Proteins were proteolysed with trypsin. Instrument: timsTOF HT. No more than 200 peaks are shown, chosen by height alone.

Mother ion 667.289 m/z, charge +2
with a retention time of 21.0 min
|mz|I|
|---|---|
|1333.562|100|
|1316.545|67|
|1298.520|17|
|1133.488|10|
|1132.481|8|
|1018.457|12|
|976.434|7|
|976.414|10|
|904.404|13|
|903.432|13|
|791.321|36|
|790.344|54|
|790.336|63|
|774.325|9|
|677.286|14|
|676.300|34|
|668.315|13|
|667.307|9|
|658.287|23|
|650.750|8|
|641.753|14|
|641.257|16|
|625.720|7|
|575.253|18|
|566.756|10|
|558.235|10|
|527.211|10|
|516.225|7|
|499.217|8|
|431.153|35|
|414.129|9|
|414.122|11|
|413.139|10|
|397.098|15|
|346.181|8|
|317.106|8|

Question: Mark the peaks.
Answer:
346.181,y3
575.253,y5
676.300,y6
790.344,y7
903.432,y8
1018.457,y9
1132.481,y10
566.756,y10^2+
431.153,b4
658.287,b6
558.235,y5-NH3
413.139,b4-H2O
414.129,b4-NH3
527.211,b5-NH3
641.257,b6-NH3
1133.488,y10 iso1

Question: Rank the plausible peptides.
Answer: SNNDINTNDGNR
How sure: 99%
Other contenders: nothing close

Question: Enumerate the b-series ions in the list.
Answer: b4 and b6.